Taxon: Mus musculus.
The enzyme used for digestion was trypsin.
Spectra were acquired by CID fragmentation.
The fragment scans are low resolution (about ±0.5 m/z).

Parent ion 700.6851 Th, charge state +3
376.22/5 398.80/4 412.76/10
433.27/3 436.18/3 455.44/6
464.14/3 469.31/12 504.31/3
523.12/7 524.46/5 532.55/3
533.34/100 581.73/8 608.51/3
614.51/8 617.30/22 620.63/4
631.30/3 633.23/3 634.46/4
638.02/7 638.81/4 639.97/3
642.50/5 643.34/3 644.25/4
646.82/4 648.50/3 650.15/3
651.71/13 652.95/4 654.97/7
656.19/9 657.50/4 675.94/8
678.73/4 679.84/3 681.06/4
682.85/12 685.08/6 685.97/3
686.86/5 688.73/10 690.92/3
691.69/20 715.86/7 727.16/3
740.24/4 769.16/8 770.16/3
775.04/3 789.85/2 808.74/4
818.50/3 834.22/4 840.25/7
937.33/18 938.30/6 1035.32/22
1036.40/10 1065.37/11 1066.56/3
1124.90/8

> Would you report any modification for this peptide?
Reportable modification: yes; a TMT 6/10/11-plex tag on the N-terminus and phosphorylation on S5.

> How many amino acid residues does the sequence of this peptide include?
Residue count: 17.

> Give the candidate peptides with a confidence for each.
[TMT6plex]-FSPPS[Phospho]PLPQAVFSSSSR (85%); [TMT6plex]-FS[Phospho]PPSPLPQAVFSSSSR (10%)
Too few site-determining ions to place the modification firmly.

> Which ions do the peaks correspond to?
y(5)	523.12
y(7)	769.16
y(8)	840.25
y(10)	1065.37
y(10)²⁺	533.34
b(2)	464.14
b(7)	1035.32
b(5)-H3PO4	727.16
b(7)-H3PO4	937.33
b(7)-H3PO4²⁺	469.31
b(10)-H3PO4²⁺	617.30
b(12)-H3PO4²⁺	740.24
b(7)-H3PO4 iso1	938.30
b(7) iso1	1036.40
y(10) iso1	1066.56

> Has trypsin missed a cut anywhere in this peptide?
It has none.

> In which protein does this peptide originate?
Transcriptional enhancer factor TEF-5 (Tead3, P70210), residues 144 to 160 (not unique: other genes encoding it, 1).

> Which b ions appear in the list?
b2 and b7.